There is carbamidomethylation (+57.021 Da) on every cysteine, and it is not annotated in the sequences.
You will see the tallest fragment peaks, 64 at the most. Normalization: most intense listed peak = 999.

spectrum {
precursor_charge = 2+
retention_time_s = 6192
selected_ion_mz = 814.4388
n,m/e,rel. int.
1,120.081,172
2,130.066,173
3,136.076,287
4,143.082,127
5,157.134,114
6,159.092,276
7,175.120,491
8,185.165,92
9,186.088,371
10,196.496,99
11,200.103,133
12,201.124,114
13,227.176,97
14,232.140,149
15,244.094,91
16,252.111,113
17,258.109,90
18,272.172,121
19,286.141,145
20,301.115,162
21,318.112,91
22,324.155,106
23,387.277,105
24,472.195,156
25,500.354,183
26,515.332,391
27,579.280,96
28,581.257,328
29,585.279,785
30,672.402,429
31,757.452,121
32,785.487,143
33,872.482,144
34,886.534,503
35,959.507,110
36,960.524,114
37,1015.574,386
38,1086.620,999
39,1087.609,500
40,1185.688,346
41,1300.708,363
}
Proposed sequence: AAGQDVAETLGDILVR (near certain)
Modified residues: none; Theoretical neutral mass: 1626.8577 Da; Precursor error: +3.3 ppm; Matched intensity: 52%; Cleavages seen: 12 of 15; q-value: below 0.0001; Source protein: 3-hydroxyacyl-CoA dehydrogenase (Pden_4792, A1BBF9); Residues: 532-547; Measured neutral mass: 1626.863 Da; Residues the ladder does not order: G11-D12, L14-V15
Annotated peaks: 143.082 b2, 175.120 y1, 186.088 int. GQ, 200.103 b3, 227.176 int. IL, 244.094 int. QD, 286.141 int. DVA, 301.115 int. GQD, 387.277 y3, 500.354 y4, 672.402 y6, 785.487 y7, 886.534 y8, 1015.574 y9, 1086.620 y10, 1185.688 y11, 1300.708 y12

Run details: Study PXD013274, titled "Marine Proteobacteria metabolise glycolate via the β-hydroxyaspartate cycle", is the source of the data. Organism: Paracoccus denitrificans PD1222. Conditions of this sample: strain: PD1222; material: cells; time: mid-exponential phase; extract: SDS lysate, tryptic peptides (SP3). Digestion enzyme: trypsin. MS/MS acquired on Q Exactive.